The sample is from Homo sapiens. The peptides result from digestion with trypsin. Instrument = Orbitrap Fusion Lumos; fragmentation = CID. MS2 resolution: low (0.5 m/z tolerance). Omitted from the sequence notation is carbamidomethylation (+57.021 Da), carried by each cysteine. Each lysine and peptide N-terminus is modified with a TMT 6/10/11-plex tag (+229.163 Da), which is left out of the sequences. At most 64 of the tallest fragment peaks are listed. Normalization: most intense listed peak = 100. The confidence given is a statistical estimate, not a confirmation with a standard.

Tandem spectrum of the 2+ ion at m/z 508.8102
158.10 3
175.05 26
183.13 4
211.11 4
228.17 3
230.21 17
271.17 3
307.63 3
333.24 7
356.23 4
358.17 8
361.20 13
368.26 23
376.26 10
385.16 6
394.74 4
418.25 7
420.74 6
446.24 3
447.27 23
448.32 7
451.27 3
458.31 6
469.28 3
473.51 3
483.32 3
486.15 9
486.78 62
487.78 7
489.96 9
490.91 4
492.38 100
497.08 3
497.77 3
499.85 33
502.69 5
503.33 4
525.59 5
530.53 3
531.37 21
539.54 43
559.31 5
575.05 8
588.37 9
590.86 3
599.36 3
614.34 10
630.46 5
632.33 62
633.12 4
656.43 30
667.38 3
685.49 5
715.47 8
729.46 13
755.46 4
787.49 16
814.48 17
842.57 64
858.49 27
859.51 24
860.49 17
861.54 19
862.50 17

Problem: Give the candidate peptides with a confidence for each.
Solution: MGITPLR
Estimated confidence: 95%
Other possibilities: -

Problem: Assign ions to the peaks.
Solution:
175.05  y_1
385.16  y_3
599.36  y_5
656.43  y_6
361.20  b_1
418.25  b_2
531.37  b_3
632.33  b_4
729.46  b_5
842.57  b_6
158.10  y_1-17
271.17  y_2-17
368.26  y_3-17
469.28  y_4-17
614.34  b_4-18
333.24  a_1
503.33  a_3
499.85  p-18^2+

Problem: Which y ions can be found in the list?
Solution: y1, y3, y5 and y6.

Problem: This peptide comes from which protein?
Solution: General transcription factor 3C polypeptide 1 (GTF3C1, Q12789), residues 771 to 777 (not unique: other genes encoding it, 1).